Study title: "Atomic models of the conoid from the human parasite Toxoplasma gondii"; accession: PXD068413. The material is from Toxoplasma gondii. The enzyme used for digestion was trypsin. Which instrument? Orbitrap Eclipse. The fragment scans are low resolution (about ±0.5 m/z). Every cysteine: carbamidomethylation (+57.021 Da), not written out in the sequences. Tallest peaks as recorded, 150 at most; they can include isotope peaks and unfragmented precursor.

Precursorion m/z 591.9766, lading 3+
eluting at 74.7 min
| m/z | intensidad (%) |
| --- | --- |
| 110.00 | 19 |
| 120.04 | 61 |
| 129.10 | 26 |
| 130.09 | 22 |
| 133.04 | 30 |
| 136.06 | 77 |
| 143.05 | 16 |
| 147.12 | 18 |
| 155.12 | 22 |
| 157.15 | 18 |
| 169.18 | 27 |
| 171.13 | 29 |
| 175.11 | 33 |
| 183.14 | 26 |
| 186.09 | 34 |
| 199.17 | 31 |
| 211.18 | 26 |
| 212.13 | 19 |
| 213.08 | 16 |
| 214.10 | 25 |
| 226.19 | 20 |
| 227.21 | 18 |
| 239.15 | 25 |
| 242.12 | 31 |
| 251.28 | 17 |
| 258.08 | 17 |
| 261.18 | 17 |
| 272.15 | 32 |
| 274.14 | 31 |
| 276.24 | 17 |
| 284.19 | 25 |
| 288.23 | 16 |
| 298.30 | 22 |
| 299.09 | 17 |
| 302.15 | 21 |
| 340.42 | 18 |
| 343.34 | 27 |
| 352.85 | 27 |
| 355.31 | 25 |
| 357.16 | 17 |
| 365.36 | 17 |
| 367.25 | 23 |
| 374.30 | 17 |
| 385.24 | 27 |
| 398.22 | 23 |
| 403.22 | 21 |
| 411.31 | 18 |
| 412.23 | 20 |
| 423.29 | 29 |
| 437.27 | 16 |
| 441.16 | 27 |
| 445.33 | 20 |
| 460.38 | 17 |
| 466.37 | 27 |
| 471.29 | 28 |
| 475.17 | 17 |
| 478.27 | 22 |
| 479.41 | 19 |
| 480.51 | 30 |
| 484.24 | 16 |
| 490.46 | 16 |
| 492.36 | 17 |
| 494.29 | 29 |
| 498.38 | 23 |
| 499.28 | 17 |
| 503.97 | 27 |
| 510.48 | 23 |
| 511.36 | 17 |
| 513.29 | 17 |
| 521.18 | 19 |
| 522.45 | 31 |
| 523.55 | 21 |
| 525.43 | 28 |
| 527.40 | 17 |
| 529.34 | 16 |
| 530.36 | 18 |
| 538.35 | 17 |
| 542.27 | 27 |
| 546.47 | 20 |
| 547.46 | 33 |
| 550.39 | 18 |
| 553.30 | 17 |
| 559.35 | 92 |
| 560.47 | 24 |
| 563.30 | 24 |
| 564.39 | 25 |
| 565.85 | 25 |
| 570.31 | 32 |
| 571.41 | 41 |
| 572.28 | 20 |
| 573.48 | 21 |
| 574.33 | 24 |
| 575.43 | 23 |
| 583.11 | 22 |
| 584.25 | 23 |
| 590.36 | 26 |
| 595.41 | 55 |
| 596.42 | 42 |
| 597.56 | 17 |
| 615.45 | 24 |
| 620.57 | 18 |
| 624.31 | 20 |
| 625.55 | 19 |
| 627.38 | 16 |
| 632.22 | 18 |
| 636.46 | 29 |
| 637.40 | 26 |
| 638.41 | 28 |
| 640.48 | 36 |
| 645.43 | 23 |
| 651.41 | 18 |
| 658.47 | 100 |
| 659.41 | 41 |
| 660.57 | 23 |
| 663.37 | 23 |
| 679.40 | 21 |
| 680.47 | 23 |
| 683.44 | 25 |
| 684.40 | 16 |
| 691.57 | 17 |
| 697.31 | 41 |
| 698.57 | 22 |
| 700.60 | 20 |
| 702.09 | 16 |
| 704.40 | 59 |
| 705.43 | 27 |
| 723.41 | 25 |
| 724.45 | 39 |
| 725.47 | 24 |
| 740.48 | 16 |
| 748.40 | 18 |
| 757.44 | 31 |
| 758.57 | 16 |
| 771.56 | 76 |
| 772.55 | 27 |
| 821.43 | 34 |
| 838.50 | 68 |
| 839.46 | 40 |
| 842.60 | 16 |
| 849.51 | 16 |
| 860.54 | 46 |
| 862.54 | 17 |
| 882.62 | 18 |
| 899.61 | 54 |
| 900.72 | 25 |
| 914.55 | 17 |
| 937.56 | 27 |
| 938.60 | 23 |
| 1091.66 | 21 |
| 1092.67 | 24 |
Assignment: NVEQVLGPVNSDVFTR
Est. probability: 99%
Theoretical neutral mass: 1772.9057 Da
Precursor mass error: +1.3 ppm
Bond coverage: 13 of 15
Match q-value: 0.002
Protein: Activating signal cointegrator 1 complex subunit 3 family 1 ASCC3L1, putative (TGME49_223390, S8G5E6)
Species: Toxoplasma gondii
Order not shown by the fragments: N1-V2, S11-D12
Peak assignments: 120.04 is imm(F), 175.11 is y1, 186.09 is a2, 214.10 is b2, 276.24 is y2, 343.34 is b3, 423.29 is y3, 471.29 is b4, 522.45 is y4, 546.47 is y10++, 570.31 is b5, 683.44 is b6, 724.45 is y6, 740.48 is b7, 838.50 is y7, 839.46 is y7 isotope, 937.56 is y8, 1091.66 is y10